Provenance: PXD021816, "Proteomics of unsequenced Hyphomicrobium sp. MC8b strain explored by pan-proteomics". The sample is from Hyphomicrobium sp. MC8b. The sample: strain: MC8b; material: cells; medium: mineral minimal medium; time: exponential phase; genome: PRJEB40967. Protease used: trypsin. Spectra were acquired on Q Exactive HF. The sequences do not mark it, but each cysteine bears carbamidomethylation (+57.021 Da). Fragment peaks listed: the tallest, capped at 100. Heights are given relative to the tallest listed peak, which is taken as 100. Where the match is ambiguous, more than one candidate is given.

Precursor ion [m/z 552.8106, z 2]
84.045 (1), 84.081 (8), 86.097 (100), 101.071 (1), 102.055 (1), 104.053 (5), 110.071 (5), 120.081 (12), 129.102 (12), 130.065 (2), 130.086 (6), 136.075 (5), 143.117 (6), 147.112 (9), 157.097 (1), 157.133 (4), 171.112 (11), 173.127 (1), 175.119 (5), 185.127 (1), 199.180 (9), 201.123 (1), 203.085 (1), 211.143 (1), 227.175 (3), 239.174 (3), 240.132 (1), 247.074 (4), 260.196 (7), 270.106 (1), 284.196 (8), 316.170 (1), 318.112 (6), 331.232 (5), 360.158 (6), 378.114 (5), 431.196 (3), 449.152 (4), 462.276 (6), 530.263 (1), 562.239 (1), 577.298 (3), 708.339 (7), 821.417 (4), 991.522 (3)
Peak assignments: y1 +K (147.112), y2 +L (260.196), y3 +A (331.232), y4 +M (462.276), y5 +D (577.298), y6 +M (708.339), y7 +L (821.417), y9 +GL (991.522), b2 +IG (171.112), b3 +L (284.196), y1-H2O (129.102), y1-NH3 (130.086), a2 (143.117), internal AL-CO (157.133), internal AL (185.127), internal LL-CO (199.180), internal MA (203.085), internal LL (227.175), internal MD (247.074), internal MAL (316.170), internal DMA (318.112), internal LMD (360.158), internal MDM (378.114), internal DMAL (431.196), internal MDMA (449.152), Imm-K-NH3 (84.081), Imm-L/I (86.097), Imm-M (104.053)
Top hit: IGLLMDMALK, probability 99%
Modified residues: none
Molecular formula: C49H89N11O13S2
Calculated mass: 1103.6083 Da
Precursor error: -1.5 ppm
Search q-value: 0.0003
Residues the ladder does not order: none